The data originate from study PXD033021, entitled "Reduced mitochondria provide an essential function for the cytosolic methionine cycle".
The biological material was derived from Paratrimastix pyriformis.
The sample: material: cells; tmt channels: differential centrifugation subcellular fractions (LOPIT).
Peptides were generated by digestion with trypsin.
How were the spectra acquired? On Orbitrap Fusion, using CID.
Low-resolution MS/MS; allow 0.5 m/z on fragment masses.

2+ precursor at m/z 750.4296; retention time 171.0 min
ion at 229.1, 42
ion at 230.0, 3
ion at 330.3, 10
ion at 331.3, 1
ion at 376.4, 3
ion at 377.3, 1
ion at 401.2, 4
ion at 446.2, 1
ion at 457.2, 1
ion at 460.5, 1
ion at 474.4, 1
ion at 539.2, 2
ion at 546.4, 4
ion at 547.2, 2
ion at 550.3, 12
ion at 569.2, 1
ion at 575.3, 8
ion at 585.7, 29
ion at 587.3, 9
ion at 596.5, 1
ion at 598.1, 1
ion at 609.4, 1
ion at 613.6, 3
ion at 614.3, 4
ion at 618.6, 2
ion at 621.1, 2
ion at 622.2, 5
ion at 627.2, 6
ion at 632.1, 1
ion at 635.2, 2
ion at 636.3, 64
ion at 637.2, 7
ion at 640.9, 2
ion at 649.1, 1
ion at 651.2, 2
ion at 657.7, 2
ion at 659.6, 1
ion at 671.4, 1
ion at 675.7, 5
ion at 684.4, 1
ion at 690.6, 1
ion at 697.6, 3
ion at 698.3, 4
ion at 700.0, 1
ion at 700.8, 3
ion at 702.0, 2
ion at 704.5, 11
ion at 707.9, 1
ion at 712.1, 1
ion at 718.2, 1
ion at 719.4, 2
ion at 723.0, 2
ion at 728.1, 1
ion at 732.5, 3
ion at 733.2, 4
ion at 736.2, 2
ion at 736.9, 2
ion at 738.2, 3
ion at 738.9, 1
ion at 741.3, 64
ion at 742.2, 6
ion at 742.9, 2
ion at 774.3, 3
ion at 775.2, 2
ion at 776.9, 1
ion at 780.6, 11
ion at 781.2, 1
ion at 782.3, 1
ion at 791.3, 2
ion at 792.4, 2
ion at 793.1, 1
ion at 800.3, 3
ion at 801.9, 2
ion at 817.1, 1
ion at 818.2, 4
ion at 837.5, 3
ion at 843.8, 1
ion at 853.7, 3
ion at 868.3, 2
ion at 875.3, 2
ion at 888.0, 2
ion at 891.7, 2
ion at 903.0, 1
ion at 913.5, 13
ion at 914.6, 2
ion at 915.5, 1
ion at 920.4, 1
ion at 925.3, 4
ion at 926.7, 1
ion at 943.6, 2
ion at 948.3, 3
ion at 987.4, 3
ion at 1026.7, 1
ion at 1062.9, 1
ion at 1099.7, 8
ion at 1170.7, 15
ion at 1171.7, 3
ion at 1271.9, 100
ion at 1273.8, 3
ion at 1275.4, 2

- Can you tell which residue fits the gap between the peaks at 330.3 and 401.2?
  For a gap of 70.9, the match is alanine (A), with residue mass 71.0.

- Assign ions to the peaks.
  229.1,y2 +PL
330.3,y3 +T
401.2,y4 +A
587.3,y5 +W
575.3,b3 +[TMT6plex]-MLT
800.3,b5 +PQ
913.5,b6 +L
1099.7,b7 +W
1170.7,b8 +A
1271.9,b9 +T
741.3,prec-H2O++
914.6,b6 13C
1171.7,b8 13C

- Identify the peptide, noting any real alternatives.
  [TMT6plex]-MLTPQLWATPL, probability 99%

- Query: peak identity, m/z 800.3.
  Assignment for m/z 800.3: b5, i.e. the first 5 residues (MLTPQ), charge 1+.

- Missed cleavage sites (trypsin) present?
  None were missed.

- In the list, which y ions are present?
  y2, y3, y4 and y5.

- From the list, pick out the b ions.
  b3, b5, b6, b7, b8 and b9.